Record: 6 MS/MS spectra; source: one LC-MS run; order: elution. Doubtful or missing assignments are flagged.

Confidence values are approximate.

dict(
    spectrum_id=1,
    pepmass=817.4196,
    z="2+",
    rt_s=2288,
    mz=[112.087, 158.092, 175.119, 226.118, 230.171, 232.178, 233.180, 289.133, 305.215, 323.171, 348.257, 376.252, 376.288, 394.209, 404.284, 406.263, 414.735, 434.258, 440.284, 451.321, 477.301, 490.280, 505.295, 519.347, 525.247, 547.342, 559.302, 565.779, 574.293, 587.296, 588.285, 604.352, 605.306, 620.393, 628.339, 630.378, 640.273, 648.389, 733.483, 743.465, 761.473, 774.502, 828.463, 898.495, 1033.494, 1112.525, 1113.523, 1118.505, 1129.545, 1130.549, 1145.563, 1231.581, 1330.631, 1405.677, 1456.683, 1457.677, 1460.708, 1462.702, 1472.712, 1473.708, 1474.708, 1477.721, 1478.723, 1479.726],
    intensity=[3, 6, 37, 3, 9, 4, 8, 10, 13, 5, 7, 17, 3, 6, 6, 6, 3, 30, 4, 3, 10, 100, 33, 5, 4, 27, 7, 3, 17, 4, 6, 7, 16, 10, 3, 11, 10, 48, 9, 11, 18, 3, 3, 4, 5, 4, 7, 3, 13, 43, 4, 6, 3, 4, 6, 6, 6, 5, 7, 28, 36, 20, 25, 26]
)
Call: [TMTpro]-AEPPQAMN[Deamidated]ALMR
Chance of being right: 99%
Taxon: Homo sapiens
Assignments: y1 175.119 | y4 490.280 | y5 605.306 | y10 1129.545 | b1 376.252 | b2 505.295 | b6 898.495 | y1-NH3 158.092 | y2-NH3 289.133 | y5-NH3 588.285 | y10-NH3 1112.525 | a1 348.257 | a2 477.301 | internal PPQ 323.171 | internal PPQA 394.209 | internal PPQAM 525.247 | internal PPQAMN[Deamidated] 640.273 | R-NH3 immonium 112.087 | cleaved tag 305.215

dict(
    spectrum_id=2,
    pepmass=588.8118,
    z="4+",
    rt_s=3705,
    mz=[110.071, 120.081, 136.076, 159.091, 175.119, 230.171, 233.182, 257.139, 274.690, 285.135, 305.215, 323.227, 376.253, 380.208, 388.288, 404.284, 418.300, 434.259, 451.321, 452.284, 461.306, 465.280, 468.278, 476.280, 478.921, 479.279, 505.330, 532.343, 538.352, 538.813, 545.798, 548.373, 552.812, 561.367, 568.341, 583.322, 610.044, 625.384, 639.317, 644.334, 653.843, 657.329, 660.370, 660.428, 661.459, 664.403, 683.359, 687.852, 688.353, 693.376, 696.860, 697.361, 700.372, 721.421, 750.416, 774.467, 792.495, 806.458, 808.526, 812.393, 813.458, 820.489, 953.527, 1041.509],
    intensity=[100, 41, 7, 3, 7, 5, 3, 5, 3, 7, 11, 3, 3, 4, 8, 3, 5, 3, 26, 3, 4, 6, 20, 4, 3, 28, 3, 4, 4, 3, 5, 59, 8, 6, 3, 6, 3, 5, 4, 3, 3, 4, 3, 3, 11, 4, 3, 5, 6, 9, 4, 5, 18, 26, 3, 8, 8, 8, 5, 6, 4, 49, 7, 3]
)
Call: [TMTpro]-ATSEIFHSQSFLAT[Dehydrated]GSNLR
Chance of being right: 50%
Not ruled out: [TMTpro]-ATSEIFHSQSFLATGS[Dehydrated]NLR - 30%
The site of the modification is ambiguous.
Taxon: Homo sapiens
Assignments for the leading candidate: y1 175.119 | y7 700.372 | y8 813.458 | b1 376.253 | b4 693.376 | b5 806.458 | b6 953.527 | b7++ 545.798 | b10++ 696.860 | b9-H2O++ 644.334 | b10-H2O++ 687.852 | b10-NH3++ 688.353 | H immonium 110.071 | F immonium 120.081 | cleaved tag 305.215 | b10++ iso1 697.361

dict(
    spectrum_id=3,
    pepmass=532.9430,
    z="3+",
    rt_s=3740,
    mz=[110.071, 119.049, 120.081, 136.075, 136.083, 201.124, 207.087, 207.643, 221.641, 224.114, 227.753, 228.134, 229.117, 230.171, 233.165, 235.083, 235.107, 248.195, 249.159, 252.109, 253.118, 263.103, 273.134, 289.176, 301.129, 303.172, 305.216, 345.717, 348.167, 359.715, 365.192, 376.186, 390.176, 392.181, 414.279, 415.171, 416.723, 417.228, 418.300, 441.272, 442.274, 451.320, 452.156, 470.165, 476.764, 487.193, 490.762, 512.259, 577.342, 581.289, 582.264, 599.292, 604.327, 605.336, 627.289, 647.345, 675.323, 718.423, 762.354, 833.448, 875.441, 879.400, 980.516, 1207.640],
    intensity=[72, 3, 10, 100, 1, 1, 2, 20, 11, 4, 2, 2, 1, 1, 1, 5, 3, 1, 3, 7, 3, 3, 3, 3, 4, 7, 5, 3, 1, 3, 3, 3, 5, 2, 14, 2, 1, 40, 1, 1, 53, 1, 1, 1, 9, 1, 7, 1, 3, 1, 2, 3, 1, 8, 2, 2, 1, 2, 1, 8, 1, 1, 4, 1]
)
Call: [TMTpro]-HYLDFINHYA
Chance of being right: 99%
Taxon: Homo sapiens
Assignments: y2 253.118 | y3 390.176 | y7 879.400 | b1 442.274 | b1++ 221.641 | b2 605.336 | b2++ 303.172 | b3 718.423 | b3++ 359.715 | b4 833.448 | b4++ 417.228 | b5 980.516 | b5++ 490.762 | b7 1207.640 | b7++ 604.327 | y2-H2O 235.107 | y4-NH3 487.193 | a1 414.279 | a2 577.342 | internal LD-CO 201.124 | internal NH-CO 224.114 | internal IN 228.134 | internal LD 229.117 | internal NH 252.109 | internal DF 263.103 | internal HY-CO 273.134 | internal HY 301.129 | internal INH 365.192 | internal LDF 376.186 | internal YLD 392.181 | internal NHY 415.171 | internal FINH 512.259 | H immonium 110.071 | F immonium 120.081 | Y immonium 136.075 | cleaved tag 305.216

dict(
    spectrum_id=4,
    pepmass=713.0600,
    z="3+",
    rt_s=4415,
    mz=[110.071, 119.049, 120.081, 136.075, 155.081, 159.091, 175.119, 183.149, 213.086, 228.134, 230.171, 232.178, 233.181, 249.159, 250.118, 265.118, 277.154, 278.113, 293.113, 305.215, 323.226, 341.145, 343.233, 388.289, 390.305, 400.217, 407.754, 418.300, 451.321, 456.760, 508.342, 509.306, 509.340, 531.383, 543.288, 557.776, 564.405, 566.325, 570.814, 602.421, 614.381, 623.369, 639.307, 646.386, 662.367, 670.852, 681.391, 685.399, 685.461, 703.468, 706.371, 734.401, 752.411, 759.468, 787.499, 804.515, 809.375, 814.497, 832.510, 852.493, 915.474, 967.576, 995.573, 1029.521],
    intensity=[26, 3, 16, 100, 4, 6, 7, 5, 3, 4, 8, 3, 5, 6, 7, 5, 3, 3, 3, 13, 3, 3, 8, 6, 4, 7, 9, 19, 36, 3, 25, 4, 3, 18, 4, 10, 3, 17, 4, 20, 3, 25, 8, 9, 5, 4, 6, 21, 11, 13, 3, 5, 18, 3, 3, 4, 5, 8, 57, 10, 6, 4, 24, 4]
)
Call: [TMTpro]-LIATEYLNYEDGK[TMTpro]
Chance of being right: 99%
Taxon: Homo sapiens
Assignments: y1 451.321 | y2 508.342 | y3 623.369 | y4 752.411 | y5 915.474 | y6 1029.521 | b1 418.300 | b2 531.383 | b3 602.421 | b4 703.468 | b5 832.510 | b6 995.573 | y4-H2O 734.401 | b4-H2O 685.461 | b5-H2O 814.497 | a1 390.305 | a5 804.515 | a6 967.576 | internal LN 228.134 | internal YL-CO 249.159 | internal NY-CO 250.118 | internal EY-CO 265.118 | internal YL 277.154 | internal NY 278.113 | internal EY 293.113 | Y immonium 136.075 | cleaved tag 305.215

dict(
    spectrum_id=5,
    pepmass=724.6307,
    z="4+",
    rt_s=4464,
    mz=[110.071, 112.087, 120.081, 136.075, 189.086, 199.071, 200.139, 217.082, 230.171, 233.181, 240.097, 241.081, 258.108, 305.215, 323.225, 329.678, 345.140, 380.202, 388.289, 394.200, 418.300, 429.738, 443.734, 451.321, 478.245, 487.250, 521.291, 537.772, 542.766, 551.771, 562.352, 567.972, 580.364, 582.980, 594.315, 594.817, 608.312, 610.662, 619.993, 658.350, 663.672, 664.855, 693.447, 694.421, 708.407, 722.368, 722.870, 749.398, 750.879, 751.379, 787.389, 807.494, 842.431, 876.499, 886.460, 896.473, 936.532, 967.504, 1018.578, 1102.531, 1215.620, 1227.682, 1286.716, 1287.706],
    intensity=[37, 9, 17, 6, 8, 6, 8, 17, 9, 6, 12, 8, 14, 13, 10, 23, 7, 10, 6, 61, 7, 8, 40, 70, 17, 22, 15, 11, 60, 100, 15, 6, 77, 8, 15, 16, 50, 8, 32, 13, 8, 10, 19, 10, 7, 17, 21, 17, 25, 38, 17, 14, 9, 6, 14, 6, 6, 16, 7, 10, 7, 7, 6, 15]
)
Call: [TMTpro]-SEHEVSEIIDGLSEQENLEK[TMTpro] via the M+2 peak
Chance of being right: 99%
Taxon: Homo sapiens
Assignments: y1 451.321 | y2 580.364 | y3 693.447 | y4 807.494 | y5 936.532 | b2 521.291 | b3 658.350 | b3++ 329.678 | b4 787.389 | b4++ 394.200 | b5 886.460 | b5++ 443.734 | b6++ 487.250 | b7 1102.531 | b7++ 551.771 | b8 1215.620 | b8++ 608.312 | b9++ 664.855 | b10++ 722.368 | b11++ 750.879 | y2-H2O 562.352 | b6-H2O++ 478.245 | b7-H2O++ 542.766 | internal SE-CO 189.086 | internal SE-H2O 199.071 | internal SE 217.082 | internal EQ-H2O 240.097 | internal EQ 258.108 | internal SEQ 345.140 | H immonium 110.071 | cleaved tag 305.215 | b10++ iso1 722.870 | b11++ iso1 751.379

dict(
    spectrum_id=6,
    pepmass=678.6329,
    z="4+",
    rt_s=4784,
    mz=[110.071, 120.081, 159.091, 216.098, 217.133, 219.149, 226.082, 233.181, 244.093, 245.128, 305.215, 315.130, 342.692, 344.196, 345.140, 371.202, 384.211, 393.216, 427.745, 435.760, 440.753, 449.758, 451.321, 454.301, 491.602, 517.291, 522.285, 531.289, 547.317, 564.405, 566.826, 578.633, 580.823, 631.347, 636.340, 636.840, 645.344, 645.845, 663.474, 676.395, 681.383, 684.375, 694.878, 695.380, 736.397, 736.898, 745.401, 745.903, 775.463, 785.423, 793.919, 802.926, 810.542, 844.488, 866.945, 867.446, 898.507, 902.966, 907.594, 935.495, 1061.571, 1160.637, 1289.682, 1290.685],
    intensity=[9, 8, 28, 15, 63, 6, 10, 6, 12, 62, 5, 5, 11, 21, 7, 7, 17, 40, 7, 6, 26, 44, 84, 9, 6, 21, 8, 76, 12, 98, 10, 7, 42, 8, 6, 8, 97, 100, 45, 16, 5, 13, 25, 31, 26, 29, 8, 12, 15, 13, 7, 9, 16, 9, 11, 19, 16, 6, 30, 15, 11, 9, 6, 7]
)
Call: [TMTpro]-NQHTLYVEVTNEAPFVLK[TMTpro] via the M+1 peak
Chance of being right: 95%
Taxon: Homo sapiens
Assignments: y1 451.321 | y2 564.405 | y3 663.474 | y4 810.542 | y5 907.594 | y5++ 454.301 | b2 547.317 | b3 684.375 | b3++ 342.692 | b4 785.423 | b4++ 393.216 | b5 898.507 | b5++ 449.758 | b6 1061.571 | b6++ 531.289 | b7 1160.637 | b7++ 580.823 | b8 1289.682 | b8++ 645.344 | b9++ 694.878 | b10++ 745.401 | b12++ 866.945 | b4-H2O++ 384.211 | b5-H2O++ 440.753 | b6-H2O++ 522.285 | b8-H2O++ 636.340 | b10-H2O++ 736.397 | b11-NH3++ 793.919 | internal TN 216.098 | internal PF-CO 217.133 | internal NE-H2O 226.082 | internal NE 244.093 | internal PF 245.128 | internal NEA 315.130 | internal PFV 344.196 | internal TNE 345.140 | H immonium 110.071 | F immonium 120.081 | cleaved tag 305.215 | b8-H2O++ iso1 636.840 | b8++ iso1 645.845 | b9++ iso1 695.380 | b10-H2O++ iso1 736.898 | b10++ iso1 745.903 | b12++ iso1 867.446 | b8 iso1 1290.685

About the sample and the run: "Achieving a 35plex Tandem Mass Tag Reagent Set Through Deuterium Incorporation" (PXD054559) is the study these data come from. In terms of species, the sample is from Homo sapiens. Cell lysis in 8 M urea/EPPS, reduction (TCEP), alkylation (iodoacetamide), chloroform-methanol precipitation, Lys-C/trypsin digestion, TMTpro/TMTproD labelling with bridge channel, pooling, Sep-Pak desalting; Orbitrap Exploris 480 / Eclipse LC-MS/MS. The sample: material: cells. The proteins were cleaved with trypsin. Fragmentation method: HCD.